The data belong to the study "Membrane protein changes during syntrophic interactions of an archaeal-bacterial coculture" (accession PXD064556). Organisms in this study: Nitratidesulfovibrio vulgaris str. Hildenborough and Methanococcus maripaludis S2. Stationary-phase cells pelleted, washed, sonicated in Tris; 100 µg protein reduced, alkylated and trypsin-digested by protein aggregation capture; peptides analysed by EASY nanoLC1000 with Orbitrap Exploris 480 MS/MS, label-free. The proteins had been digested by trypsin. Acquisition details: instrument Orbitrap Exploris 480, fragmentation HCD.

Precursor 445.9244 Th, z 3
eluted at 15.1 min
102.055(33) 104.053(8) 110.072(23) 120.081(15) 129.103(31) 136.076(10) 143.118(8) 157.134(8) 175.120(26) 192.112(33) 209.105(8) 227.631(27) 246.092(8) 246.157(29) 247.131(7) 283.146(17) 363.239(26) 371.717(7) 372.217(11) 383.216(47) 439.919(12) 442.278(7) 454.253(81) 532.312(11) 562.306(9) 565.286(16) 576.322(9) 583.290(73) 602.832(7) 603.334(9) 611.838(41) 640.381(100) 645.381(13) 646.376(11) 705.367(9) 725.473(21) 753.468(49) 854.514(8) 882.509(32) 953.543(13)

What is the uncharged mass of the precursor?
The m/z less the proton mass (1.00728), all multiplied by 3, is 1334.751 Da.

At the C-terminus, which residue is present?
Arginine, written R.

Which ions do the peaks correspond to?
102.055 immonium E, 110.072 immonium H, 157.134 a2+, 175.120 y1+, 192.112 y3++, 209.105 AH internal, 227.631 y4++, 246.157 y2+, 283.146 y5-H2O++, 383.216 y3+, 439.919 parent-H2O+++, 454.253 y4+, 565.286 y5-H2O+, 576.322 y10++, 602.832 y11-H2O++, 603.334 y11-H2O++ isotope, 611.838 y11++, 640.381 b6+, 725.473 a7+, 753.468 b7+, 854.514 a8+, 882.509 b8+, 953.543 b9+

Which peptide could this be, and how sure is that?
- LARLEGLEAHAR	secure

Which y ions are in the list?
y1, y2, y3, y4, y10 and y11.

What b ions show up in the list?
b6, b7, b8 and b9.

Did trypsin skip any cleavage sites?
The chain stayed uncut after R3, which makes 1.